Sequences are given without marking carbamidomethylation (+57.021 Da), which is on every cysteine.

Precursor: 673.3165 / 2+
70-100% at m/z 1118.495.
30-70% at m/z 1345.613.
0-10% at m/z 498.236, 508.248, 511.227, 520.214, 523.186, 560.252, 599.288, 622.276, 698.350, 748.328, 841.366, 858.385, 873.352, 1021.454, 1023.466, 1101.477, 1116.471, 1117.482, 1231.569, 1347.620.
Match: GGIPYCVTHDAR - confident, 99%
Modifications: only the fixed ones
Theoretical neutral mass: 1344.6245 Da
Bond coverage: 7 of 11
Protein: 40S ribosomal protein S4 (PDIGIT_LOCUS10847, A0A9W4XXG3)
Protein's organism: Periconia digitata
Precursor neutral mass: 1344.618 Da
Order taken from the database: H9-R12
Interpreted peaks:
mz,ion
498.24,y4
511.23,y8^2
599.29,y5
698.35,y6
841.37,y7-NH3
858.39,y7
1021.45,y8
1101.48,y9-NH3
1118.50,y9
1231.57,y10

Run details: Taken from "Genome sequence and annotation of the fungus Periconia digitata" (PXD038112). The sample comes from Periconia digitata. Digestion protease: trypsin. Spectra were acquired on timsTOF Pro.